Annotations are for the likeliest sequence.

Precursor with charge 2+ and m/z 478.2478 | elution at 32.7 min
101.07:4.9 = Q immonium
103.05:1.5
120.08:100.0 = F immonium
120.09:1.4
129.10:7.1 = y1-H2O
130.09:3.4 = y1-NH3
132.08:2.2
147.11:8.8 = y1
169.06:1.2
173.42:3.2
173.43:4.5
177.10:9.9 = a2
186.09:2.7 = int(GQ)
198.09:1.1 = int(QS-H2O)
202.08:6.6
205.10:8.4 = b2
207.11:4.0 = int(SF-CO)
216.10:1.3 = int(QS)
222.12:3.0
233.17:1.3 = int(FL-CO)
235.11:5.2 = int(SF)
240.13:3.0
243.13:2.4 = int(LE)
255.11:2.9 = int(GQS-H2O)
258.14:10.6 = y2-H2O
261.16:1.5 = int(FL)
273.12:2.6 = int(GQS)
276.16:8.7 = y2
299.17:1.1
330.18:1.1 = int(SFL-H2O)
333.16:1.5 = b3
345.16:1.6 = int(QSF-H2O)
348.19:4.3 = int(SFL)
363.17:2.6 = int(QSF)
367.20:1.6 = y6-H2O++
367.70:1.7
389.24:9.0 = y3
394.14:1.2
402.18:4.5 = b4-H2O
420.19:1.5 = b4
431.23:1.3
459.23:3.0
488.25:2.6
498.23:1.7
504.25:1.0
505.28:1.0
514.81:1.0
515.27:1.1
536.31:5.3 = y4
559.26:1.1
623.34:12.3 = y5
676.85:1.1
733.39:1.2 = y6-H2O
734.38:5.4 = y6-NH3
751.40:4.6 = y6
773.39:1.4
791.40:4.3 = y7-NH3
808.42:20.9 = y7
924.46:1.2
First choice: FGQSFLEK
Chance of being right: 0.99
Mods: none | Calculated mass: 954.4811 Da | Share of listed intensity explained: 85% | Cleavages seen: 7 of 7 | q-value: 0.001 | Order not fixed by the main ion series: none

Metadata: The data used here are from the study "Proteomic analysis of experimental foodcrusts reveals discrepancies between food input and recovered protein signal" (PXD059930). Peptides were produced with trypsin as the protease. For these measurements the instrument was Orbitrap Fusion and fragmentation was done by HCD.